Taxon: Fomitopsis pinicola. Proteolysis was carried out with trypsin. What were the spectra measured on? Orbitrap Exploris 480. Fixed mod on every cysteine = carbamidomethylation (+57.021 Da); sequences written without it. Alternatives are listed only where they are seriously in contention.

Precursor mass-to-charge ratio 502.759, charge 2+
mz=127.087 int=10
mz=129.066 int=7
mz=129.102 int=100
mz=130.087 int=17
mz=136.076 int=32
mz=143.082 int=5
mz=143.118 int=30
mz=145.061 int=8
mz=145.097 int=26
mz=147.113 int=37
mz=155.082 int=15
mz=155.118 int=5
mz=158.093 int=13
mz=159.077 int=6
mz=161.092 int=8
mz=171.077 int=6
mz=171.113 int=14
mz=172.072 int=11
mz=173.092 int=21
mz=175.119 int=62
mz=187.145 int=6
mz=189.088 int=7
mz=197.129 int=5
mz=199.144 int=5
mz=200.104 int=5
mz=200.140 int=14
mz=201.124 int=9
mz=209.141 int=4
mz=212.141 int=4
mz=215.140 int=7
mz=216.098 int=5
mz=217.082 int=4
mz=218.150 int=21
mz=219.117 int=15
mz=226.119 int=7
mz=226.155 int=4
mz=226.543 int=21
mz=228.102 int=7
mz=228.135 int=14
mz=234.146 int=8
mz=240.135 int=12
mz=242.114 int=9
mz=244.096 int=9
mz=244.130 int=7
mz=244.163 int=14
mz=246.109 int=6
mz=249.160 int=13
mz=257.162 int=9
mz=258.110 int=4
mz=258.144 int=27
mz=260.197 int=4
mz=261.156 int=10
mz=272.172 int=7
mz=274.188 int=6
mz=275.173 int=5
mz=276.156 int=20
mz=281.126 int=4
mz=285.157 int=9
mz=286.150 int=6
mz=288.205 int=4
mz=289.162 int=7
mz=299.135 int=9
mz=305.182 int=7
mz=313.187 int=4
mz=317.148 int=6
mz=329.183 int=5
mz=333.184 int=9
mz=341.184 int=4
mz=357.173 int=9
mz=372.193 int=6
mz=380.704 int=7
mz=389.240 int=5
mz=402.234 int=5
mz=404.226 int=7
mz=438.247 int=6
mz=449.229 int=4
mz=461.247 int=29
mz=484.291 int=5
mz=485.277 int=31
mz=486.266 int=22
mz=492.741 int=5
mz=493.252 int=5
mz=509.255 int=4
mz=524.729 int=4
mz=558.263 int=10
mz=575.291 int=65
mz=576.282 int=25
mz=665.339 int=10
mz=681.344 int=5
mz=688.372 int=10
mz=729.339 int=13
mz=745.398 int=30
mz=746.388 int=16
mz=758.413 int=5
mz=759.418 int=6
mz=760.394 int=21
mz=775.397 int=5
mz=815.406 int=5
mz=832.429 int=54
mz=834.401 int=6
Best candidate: ATSGINGAGTR
Certainty: almost certain, 99%
Lower-ranked matches: none found
Chemical formula: C39H69N15O16
Calculated monoisotopic mass: 1003.5047 Da
Backbone bonds with an ion: 7 of 10
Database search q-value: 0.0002
Source protein: fumarate reductase (NADH) (FOMPIDRAFT_1025451, S8FCR1)
Neutral mass: 1003.503 Da
Ion assignments: 575.291 [y6], 175.119 [y1], 832.429 [y9], 745.398 [y8], 461.247 [y5], 258.144 [int(SGI)], 145.097 [a2], 173.092 [b2], 155.082 [b2-H2O], 158.093 [y1-NH3], 240.135 [int(SGI-H2O)], 558.263 [y6-NH3], 688.372 [y7], 285.157 [int(GIN)], 242.114 [b3-H2O], 299.135 [b4-H2O], 404.226 [y4], 246.109 [int(TSG)], 317.148 [b4], 815.406 [y9-NH3]